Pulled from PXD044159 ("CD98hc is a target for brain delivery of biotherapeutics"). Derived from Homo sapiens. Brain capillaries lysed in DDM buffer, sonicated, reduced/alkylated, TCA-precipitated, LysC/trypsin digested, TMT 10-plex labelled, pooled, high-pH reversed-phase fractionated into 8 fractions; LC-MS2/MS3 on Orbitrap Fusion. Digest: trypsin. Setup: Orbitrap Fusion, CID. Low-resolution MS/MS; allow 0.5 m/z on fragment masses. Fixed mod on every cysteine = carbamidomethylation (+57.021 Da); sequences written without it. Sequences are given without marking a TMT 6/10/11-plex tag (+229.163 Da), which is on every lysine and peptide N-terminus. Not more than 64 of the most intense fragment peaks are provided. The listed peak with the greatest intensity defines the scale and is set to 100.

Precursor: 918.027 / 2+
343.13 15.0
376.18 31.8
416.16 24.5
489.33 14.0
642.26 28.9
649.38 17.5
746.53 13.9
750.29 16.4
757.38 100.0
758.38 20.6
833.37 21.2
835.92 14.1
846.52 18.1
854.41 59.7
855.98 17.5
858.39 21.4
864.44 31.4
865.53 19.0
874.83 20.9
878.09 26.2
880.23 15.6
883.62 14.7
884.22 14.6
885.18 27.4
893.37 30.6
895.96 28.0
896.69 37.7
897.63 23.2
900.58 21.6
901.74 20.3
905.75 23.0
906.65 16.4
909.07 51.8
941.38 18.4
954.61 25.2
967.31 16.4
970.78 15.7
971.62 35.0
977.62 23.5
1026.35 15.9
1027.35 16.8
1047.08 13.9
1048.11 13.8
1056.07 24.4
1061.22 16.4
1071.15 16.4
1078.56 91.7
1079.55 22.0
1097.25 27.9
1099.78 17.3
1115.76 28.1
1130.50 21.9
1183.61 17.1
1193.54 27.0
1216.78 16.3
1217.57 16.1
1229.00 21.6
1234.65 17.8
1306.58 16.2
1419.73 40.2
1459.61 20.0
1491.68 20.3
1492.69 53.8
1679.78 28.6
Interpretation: ADLLDTINTCIK
Assignment confidence: 0.90
Modified residues: only the fixed ones
Chemical formula: C74[13C]8H141N17[15N]2O25S
Intensity explained: 40%
Bonds covered: 10 of 11
Protein match: High affinity cAMP-specific and IBMX-insensitive 3',5'-cyclic phosphodiesterase 8B (PDE8B, O95263)
Protein positions: 325-336
Measured neutral mass: 1834.039 Da
Peak identities: 757.38 b5; 1078.56 y7; 909.07 precursor-H2O++; 1419.73 y10; 971.62 b7; 376.18 y1; 864.44 y5; 642.26 b4; 1193.54 y8; 416.16 b2; 977.62 y6; 1079.55 y7 isotope; 858.39 b6; 758.38 b5 isotope; 1459.61 b11; 865.53 y5 isotope; 649.38 y3; 750.29 y4; 1306.58 y9; 489.33 y2